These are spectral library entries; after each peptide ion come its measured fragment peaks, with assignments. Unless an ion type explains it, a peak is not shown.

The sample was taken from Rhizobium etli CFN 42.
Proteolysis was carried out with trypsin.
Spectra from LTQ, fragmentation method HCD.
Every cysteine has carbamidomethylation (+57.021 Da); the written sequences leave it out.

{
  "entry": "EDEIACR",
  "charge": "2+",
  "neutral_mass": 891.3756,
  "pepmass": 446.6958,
  "mz": [406.188, 519.272, 175.119, 648.315, 335.150, 227.067, 245.077, 356.110, 630.303, 763.337, 217.082, 318.124],
  "relInt": [100, 36, 34, 21, 20, 20, 11, 10, 9, 8, 8, 7],
  "annotation": ["y3", "y4", "y1", "y5", "y2", "b2-18", "b2", "b3-18", "y5-18", "y6", "a2", "y2-17"]
}
Confidence: 99%

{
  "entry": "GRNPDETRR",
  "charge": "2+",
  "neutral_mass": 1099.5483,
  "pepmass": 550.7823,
  "mz": [541.778, 414.258, 175.119, 540.253, 926.447, 561.312, 258.157, 328.174, 908.430, 463.727, 214.130, 669.298, 197.104, 773.394, 543.300, 112.087, 157.109, 240.145, 387.197],
  "relInt": [100, 83, 57, 36, 20, 14, 12, 7, 7, 6, 6, 5, 5, 5, 5, 4, 2, 2, 2],
  "annotation": ["parent-18^2+", "y3-18", "y1", "b5", "b8", "y4", "internal-TR", "b3", "b8-18", "b8^2+", "b2", "b6", "b2-17", "y6", "y4-18", "Imm-R-17", "y1-18", "internal-TR-18", "y6^2+"]
}
Confidence: 90%

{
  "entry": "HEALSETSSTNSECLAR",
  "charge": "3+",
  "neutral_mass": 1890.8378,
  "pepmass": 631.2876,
  "mz": [849.390, 735.347, 667.307, 519.272, 175.119, 451.231, 950.437, 648.315, 1037.470, 267.110, 750.344, 246.157, 832.365, 419.191, 768.354, 837.377, 538.263, 359.241, 933.412, 649.300, 338.146, 110.072, 855.386, 375.676, 201.088, 924.408, 520.254],
  "relInt": [100, 88, 71, 57, 49, 42, 42, 41, 41, 40, 39, 32, 29, 28, 28, 26, 25, 25, 22, 22, 21, 20, 19, 19, 19, 18, 18],
  "annotation": ["y7", "y6", "b6", "y4", "y1", "b4", "y8", "y5", "y9", "b2", "b7-18", "y2", "y7-17", "b8-18^2+", "b7", "b8-18", "b5", "y3", "y8-17", "b6-18", "b3", "Imm-H", "b8", "b7-18^2+", "internal-EA", "b9-18", "b5-18"]
}
Confidence: 99%

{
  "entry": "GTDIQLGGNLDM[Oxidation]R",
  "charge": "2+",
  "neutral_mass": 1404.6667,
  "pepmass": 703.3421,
  "mz": [778.353, 891.437, 714.355, 175.119, 274.104, 1019.495, 827.439, 256.094, 955.500, 322.155, 387.188, 359.193],
  "relInt": [100, 65, 61, 59, 40, 40, 35, 35, 30, 23, 22, 22],
  "annotation": ["y7", "y8", "y7-64", "y1", "b3", "y9", "y8-64", "b3-18", "y9-64", "y2", "b4", "a4"]
}
Confidence: 99%

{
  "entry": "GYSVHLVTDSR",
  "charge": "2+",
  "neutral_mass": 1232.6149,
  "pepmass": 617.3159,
  "mz": [262.152, 827.439, 690.380, 577.295, 414.223, 972.481, 308.125, 290.114, 193.098, 544.252, 657.337, 1013.539, 478.227, 507.274, 136.076, 110.072, 516.259, 175.119, 756.406, 221.093, 251.151, 926.510, 629.342, 463.757],
  "relInt": [100, 67, 56, 41, 38, 22, 22, 19, 18, 18, 17, 14, 14, 13, 13, 12, 12, 11, 11, 9, 9, 8, 7, 7],
  "annotation": ["y2", "y7", "y6", "y5", "y7^2+", "b9", "b3", "b3-18", "a2", "b5", "b6", "y9", "y4", "y9^2+", "Imm-Y", "Imm-H", "a5", "y1", "b7", "b2", "internal-HL", "y8", "a6", "y8^2+"]
}
Confidence: 99%

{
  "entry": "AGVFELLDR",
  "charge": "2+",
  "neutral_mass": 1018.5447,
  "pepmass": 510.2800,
  "mz": [792.427, 645.358, 516.315, 175.119, 228.135, 120.081, 403.231, 277.119, 219.150, 290.147, 948.517, 627.346, 249.124, 396.717, 891.497, 247.145, 129.066, 200.140],
  "relInt": [100, 52, 42, 22, 21, 20, 18, 12, 9, 8, 8, 7, 7, 6, 5, 4, 3, 3],
  "annotation": ["y6", "y5", "y4", "y1", "b3", "Imm-F", "y3", "internal-FE", "internal-VF-28", "y2", "y8", "y5-18", "internal-FE-28", "y6^2+", "y7", "internal-VF", "b2", "a3"]
}
Confidence: 99%